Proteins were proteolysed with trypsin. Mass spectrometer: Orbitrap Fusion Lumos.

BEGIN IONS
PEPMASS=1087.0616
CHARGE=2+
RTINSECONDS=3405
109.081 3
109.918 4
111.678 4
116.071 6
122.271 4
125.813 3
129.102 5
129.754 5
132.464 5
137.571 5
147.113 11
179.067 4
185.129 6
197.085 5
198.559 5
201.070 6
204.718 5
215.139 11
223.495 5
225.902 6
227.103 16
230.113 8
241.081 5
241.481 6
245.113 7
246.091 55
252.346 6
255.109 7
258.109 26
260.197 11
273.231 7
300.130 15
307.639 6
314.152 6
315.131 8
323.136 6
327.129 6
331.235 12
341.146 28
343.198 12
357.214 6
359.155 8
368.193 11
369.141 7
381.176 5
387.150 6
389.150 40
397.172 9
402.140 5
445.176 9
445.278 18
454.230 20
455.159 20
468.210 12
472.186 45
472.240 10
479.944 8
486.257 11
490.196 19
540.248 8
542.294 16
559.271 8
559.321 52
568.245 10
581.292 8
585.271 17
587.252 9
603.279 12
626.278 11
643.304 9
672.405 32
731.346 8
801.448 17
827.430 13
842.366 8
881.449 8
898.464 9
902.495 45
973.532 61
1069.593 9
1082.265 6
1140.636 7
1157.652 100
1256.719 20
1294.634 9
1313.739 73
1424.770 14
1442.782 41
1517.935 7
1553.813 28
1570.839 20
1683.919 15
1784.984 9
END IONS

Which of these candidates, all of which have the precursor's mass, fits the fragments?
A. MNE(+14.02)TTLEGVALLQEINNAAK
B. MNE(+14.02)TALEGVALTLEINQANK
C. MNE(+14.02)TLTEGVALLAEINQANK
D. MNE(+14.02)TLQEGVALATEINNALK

Which one? D, MNE(+14.02)TLQEGVALATEINNALK. Series b and y, matched ions: 6 for A, 7 for B, 8 for C and 21 for D.

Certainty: strong
Ion assignments: y1-18 = 129.102 | y1 = 147.113 | int AL = 185.129 | int TL = 215.139 | int E(+14.02)T-18 = 227.103 | int NE(+14.02)-28 = 230.113 | int E(+14.02)T = 245.113 | b2 = 246.091 | int NE(+14.02) = 258.109 | y2 = 260.197 | int NNA = 300.130 | int QEG = 315.131 | y3 = 331.235 | int NE(+14.02)T-18 = 341.146 | int TLQ = 343.198 | int ALAT = 357.214 | int NE(+14.02)T = 359.155 | b3 = 389.150 | y4 = 445.278 | b4-18 = 472.186 | int NE(+14.02)TL = 472.240 | int E(+14.02)TLQ = 486.257 | b4 = 490.196 | y5-17 = 542.294 | y5 = 559.321 | b5-18 = 585.271 | b5 = 603.279 | y6 = 672.405 | b6 = 731.346 | y7 = 801.448 | b7-18 = 842.366 | y8 = 902.495 | y9 = 973.532 | y10-17 = 1069.593 | y11-17 = 1140.636 | y11 = 1157.652 | y12 = 1256.719 | y13 = 1313.739 | y14-18 = 1424.770 | y14 = 1442.782 | y15-17 = 1553.813 | y15 = 1570.839 | y16 = 1683.919 | y17 = 1784.984